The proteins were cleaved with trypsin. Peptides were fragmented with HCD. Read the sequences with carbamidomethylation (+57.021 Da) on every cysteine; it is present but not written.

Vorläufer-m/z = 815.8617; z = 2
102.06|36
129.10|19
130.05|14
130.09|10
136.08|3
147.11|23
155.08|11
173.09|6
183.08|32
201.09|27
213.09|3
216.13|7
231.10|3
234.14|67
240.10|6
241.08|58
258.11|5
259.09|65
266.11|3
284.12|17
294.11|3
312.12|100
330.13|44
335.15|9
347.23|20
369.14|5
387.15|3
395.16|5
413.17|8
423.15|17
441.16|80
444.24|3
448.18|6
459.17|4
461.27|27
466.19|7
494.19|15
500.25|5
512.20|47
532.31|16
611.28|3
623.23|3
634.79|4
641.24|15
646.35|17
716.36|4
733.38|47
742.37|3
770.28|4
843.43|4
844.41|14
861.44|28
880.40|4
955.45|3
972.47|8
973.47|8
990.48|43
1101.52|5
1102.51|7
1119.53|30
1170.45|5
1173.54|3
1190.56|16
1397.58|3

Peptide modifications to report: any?
Yes. Modification(s): cyclisation to pyroglutamate on the N-terminus.

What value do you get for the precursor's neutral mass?
1629.709 Da, where the mass equals 2 times (m/z − 1.00728).

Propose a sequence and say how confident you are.
(pyro)-QAEEAEEQSNANLSK
Assignment confidence: very strong
Other contenders: n/a

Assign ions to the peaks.
  102.06 imm E
  129.10 y1-H2O
  130.09 y1-NH3
  147.11 y1
  155.08 a2
  173.09 int. AE-CO
  183.08 b2
  201.09 int. AE
  216.13 y2-H2O
  231.10 int. EE-CO
  234.14 y2
  240.10 int. EQ-H2O
  241.08 int. EE-H2O
  258.11 int. EQ
  259.09 int. EE
  284.12 a3
  294.11 b3-H2O
  312.12 b3
  330.13 int. AEE
  347.23 y3
  369.14 int. EEQ-H2O
  387.15 int. EEQ
  413.17 a4
  423.15 b4-H2O
  441.16 b4
  444.24 y4-NH3
  459.17 int. EEAE
  461.27 y4
  494.19 b5-H2O
  512.20 b5
  532.31 y5
  623.23 b6-H2O
  641.24 b6
  646.35 y6
  716.36 y7-NH3
  733.38 y7
  770.28 b7
  843.43 y8-H2O
  844.41 y8-NH3
  861.44 y8
  972.47 y9-H2O
  973.47 y9-NH3
  990.48 y9
  1101.52 y10-H2O
  1119.53 y10
  1170.45 b11
  1173.54 y11-NH3
  1190.56 y11
  1397.58 b13

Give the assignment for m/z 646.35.
The ion y6 gives the peak at m/z 646.35; it corresponds to the last 6 residues (NANLSK), charge 1+.